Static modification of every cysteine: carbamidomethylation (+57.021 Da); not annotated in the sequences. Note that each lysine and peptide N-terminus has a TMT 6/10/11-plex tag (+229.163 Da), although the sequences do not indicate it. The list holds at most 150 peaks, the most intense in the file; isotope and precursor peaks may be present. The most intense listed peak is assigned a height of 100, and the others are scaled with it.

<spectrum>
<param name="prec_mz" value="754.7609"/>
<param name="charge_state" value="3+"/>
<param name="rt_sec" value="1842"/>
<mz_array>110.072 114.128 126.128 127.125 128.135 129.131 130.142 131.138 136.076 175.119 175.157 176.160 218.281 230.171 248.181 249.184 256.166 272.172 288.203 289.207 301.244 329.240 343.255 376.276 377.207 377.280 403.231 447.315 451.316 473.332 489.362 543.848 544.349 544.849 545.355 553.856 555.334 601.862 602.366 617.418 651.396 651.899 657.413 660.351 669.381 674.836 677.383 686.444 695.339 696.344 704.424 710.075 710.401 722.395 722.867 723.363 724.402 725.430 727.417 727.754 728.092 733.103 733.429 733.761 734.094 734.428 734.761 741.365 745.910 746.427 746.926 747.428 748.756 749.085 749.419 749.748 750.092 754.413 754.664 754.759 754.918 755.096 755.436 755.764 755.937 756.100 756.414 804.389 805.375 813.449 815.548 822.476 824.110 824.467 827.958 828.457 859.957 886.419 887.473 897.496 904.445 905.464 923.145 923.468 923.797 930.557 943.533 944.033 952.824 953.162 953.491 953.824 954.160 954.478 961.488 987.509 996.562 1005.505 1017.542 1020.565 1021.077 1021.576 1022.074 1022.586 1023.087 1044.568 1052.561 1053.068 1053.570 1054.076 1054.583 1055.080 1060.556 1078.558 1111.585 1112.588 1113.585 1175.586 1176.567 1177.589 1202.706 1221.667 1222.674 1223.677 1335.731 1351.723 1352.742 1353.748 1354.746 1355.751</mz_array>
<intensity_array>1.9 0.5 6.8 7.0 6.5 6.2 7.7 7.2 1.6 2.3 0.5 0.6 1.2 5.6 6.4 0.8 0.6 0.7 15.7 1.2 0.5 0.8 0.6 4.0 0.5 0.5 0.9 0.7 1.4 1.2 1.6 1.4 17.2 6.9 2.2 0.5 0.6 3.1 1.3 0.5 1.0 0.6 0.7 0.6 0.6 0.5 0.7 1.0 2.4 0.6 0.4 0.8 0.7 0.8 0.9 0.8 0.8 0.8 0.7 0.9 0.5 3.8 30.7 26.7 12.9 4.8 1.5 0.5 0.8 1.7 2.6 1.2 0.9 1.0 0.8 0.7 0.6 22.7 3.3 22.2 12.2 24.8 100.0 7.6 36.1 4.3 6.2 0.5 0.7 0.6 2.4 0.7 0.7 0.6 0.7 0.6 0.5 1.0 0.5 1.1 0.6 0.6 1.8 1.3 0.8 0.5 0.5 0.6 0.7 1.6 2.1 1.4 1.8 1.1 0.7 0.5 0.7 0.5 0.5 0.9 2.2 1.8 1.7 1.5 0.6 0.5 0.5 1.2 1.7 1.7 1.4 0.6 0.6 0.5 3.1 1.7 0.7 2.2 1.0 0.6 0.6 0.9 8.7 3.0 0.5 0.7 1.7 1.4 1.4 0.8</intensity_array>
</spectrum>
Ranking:
- M[Oxidation]LENVEVN[Deamidated]GEKPAK (near certain)
Chemical formula: C90[13C]12H171N20[15N]3O31S | Calculated mass: 2261.2546 Da | Error: +2.8 ppm | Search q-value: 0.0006 | Observed mass: 2261.261 Da
Fragment ions:
376.276  y1
447.315  y2
451.316  y4^2
544.349  y6^2
1202.706  y7
601.862  y7^2
651.396  y8^2
822.476  y11^2
943.533  y13^2
377.207  b1
961.488  b6
1060.556  b7
1175.586  b8
859.957  b11^2
555.334  b3-CH4SO
669.381  b4-CH4SO
897.496  b6-CH4SO
996.562  b7-CH4SO
1111.585  b8-CH4SO
733.429  precursor-CH4SO^3
748.756  precursor-H2O^3
754.759  precursor^3
230.171  cleaved tag
126.128  reporter ion
127.125  reporter ion
128.135  reporter ion
129.131  reporter ion
130.142  reporter ion
131.138  reporter ion
377.280  y1 iso1
544.849  y6^2 iso1
545.355  y6^2 iso2
602.366  y7^2 iso1
651.899  y8^2 iso1
733.761  precursor-CH4SO^3 iso1
734.094  precursor-CH4SO^3 iso2
734.428  precursor-CH4SO^3 iso3
749.085  precursor-H2O^3 iso1
749.419  precursor-H2O^3 iso2
749.748  precursor-H2O^3 iso3
755.096  precursor^3 iso1
944.033  y13^2 iso1
1112.588  b8-CH4SO iso1
1113.585  b8-CH4SO iso2

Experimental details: Species sampled: Rattus norvegicus. Recorded for this sample: material: adenohypophysis; multiplexed conditions: negative control and GnRH (gonadorelin) treated. Digestion enzyme: trypsin. The instrument was Q Exactive HF, and the fragmentation method was HCD.